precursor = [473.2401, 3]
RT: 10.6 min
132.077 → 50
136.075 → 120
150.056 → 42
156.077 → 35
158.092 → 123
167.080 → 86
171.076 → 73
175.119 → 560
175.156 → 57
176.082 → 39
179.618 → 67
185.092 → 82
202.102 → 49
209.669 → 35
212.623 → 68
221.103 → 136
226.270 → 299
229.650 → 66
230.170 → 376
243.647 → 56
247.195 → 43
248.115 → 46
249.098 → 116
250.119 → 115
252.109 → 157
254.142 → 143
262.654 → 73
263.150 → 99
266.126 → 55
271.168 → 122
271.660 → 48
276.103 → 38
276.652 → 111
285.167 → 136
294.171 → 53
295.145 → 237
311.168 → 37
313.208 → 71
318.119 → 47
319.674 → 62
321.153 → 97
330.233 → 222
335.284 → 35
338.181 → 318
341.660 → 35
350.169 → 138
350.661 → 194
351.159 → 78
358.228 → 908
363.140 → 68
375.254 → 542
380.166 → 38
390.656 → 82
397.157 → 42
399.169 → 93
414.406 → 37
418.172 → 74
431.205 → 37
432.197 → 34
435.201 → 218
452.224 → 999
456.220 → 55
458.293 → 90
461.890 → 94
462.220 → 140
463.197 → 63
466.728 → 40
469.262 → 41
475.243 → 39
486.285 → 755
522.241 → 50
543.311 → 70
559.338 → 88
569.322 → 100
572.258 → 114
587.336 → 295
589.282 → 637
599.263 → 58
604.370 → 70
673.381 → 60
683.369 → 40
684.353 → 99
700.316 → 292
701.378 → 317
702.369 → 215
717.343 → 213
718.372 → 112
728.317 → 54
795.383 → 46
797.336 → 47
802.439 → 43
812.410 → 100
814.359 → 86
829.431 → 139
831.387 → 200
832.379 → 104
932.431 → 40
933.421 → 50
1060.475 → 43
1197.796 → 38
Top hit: [TMT6plex]-QQTNQHNYR
ID confidence: very high, 99%
Also possible: none
PTMs: a TMT 6/10/11-plex tag on the N-terminus
Chemical formula: C56[13C]4H93N20[15N]O19
Monoisotopic mass: 1416.7061 Da
Mass error: -5.4 ppm
Cleavages seen: 8 of 8
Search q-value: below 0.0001
From protein: PH-interacting protein (PHIP, Q8WWQ0)
Residues: 789-797
Taxon: Homo sapiens
Order not shown by the fragments: none
Peak identities: imm(Y) (136.08); y1-NH3 (158.09); y1 (175.12); tag ion (230.17); internal HN (252.11); internal QH (266.13); y4++ (295.15); y2-NH3 (321.15); a1 (330.23); y2 (338.18); y5-NH3++ (350.66); b1 (358.23); internal NQH (380.17); y3-NH3 (435.20); y3 (452.22); a2 (458.29); b2-NH3 (469.26); b6-NH3++ (475.24); b2 (486.29); y8-NH3++ (522.24); a3 (559.34); b3-H2O (569.32); y4-NH3 (572.26); b3 (587.34); y4 (589.28); a4 (673.38); b4-H2O (683.37); b4-NH3 (684.35); y5-NH3 (700.32); b4 (701.38); y5 (717.34); b5-NH3 (812.41); y6-NH3 (814.36); b5 (829.43); y6 (831.39); y7 (932.43)

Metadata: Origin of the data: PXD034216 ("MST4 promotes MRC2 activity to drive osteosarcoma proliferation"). Source organism: Homo sapiens. Experimental condition: strain: SaOS-2; material: osteosarcoma cells; tmt mix: MST4 overexpression and empty vector control, three replicates each. The peptides come from proteins digested with trypsin. Instrument: Orbitrap Fusion, HCD.